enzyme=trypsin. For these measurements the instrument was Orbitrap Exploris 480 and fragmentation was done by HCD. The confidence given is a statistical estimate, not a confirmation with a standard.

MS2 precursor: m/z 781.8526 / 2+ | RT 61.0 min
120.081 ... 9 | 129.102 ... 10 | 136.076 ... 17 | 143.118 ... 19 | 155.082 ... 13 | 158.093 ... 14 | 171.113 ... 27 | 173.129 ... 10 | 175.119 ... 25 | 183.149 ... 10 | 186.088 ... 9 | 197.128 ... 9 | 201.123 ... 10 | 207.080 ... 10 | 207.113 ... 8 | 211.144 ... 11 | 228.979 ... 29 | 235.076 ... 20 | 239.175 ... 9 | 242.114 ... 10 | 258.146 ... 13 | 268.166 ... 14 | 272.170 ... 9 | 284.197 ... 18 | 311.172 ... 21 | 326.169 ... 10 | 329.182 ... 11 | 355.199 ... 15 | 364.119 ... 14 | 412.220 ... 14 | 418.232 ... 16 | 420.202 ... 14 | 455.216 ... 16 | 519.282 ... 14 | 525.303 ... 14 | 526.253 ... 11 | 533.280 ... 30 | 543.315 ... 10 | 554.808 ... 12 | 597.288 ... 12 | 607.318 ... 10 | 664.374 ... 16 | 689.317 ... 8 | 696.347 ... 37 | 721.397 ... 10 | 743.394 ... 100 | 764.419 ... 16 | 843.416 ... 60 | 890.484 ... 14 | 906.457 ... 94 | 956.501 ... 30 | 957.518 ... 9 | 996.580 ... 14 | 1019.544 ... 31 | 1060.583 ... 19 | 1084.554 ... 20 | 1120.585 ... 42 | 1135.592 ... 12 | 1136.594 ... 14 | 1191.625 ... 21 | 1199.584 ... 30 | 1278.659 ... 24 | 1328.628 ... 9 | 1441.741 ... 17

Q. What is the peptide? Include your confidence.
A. M[+15.9949]SEDQLFYLMNR, probability 99%

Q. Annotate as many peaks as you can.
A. 120.08 (F immonium), 136.08 (Y immonium), 158.09 (y(1)-NH3), 175.12 (y(1)), 207.08 (a(2)), 235.08 (b(2)), 364.12 (b(3)), 420.20 (y(3)), 533.28 (y(4)), 696.35 (y(5)), 843.42 (y(6)), 956.50 (y(7)), 1084.55 (y(8)), 1199.58 (y(9)), 1328.63 (y(10))

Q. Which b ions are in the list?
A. b2 and b3.

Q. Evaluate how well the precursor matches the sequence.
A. Error +0.1 ppm vs. calculated m/z 781.8525.